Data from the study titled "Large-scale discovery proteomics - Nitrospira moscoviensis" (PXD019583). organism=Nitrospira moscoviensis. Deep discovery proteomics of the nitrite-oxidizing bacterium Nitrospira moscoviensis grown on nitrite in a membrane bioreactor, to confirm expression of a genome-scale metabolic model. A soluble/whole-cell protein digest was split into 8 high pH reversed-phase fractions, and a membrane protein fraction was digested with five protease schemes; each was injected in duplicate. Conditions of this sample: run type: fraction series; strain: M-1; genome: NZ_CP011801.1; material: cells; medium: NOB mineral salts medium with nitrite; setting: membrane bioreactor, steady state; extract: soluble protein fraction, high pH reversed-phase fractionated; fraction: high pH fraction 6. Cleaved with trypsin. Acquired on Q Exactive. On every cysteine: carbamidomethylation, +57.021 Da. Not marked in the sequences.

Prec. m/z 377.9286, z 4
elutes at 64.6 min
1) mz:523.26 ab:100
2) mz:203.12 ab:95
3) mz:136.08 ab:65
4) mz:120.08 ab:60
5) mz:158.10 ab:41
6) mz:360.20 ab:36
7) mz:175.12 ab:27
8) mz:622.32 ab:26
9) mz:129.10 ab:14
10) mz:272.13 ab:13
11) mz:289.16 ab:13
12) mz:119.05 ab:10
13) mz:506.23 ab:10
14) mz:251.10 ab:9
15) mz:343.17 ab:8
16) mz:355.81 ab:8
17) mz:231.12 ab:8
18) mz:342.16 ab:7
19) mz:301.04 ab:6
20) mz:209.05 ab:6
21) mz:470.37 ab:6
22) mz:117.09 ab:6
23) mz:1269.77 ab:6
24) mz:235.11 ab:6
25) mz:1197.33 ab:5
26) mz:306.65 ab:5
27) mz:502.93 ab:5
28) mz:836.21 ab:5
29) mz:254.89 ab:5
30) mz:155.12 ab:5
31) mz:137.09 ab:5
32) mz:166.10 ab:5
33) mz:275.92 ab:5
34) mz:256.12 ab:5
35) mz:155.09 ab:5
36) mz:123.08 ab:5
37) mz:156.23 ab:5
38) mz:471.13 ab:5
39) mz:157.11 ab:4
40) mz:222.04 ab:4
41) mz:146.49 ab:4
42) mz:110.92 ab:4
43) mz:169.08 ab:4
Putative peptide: MKDYFAMVYANR, 90%
PTMs: none | Error: -6.5 ppm | Bonds covered: 5 of 11 | Neutral mass: 1507.685 Da | Stretches of unproven order: M1-M7
Identified fragments:
120.08,F immonium
136.08,Y immonium
157.11,y1-18
175.12,y1
203.12,int(MV-28)
231.12,int(MV)
235.11,int(YA)
272.13,y2-17
289.16,y2
343.17,y3-17
360.20,y3
506.23,y4-17
523.26,y4
622.32,y5